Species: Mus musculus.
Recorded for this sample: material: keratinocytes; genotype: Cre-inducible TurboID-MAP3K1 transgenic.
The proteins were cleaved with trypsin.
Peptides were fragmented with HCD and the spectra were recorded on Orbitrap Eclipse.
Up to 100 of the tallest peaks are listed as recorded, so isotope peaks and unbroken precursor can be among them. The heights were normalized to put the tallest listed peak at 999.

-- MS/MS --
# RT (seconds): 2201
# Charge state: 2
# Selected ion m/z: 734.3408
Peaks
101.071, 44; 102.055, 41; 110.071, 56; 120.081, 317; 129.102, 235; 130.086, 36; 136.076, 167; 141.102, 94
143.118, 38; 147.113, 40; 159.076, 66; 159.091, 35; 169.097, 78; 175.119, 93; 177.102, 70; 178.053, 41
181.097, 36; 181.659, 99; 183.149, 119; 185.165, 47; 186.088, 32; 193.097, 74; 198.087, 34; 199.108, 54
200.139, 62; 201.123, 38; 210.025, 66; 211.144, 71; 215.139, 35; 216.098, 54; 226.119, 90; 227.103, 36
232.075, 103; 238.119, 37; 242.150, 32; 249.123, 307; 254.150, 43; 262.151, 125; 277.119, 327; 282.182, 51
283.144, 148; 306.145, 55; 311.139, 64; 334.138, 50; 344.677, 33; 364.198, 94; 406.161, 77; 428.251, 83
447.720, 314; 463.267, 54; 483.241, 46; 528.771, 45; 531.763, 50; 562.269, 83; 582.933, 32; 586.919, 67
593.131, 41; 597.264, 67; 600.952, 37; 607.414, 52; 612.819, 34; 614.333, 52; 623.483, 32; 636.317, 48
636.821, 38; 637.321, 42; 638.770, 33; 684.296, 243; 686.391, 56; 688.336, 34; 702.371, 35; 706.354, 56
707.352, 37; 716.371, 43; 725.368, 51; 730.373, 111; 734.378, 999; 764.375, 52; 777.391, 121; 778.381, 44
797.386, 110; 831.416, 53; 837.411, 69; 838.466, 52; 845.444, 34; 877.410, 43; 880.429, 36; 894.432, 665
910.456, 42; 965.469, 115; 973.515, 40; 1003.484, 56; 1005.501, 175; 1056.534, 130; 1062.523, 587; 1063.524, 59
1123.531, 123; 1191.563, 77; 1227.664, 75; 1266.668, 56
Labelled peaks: 175.119 is y1; 262.151 is y2; 597.264 is y4; 684.296 is y5; 797.386 is y6; 894.432 is y7; 447.720 is y7++; 965.469 is y8; 483.241 is y8++; 1062.523 is y9; 531.763 is y9++; 1191.563 is y10; 277.119 is b2; 406.161 is b3; 877.410 is y7-NH3; 249.123 is a2; 141.102 is int(PA-CO); 169.097 is int(PA); 183.149 is int(PL-CO); 199.108 is int(EP-CO); 201.123 is int(LS); 211.144 is int(PL); 227.103 is int(EP); 282.182 is int(APL); 102.055 is Imm-E; 120.081 is Imm-F; 136.076 is Imm-Y; 1063.524 is y9 isotope
Candidates:
1. FEEPAPLSYD(cam)SR: 0.75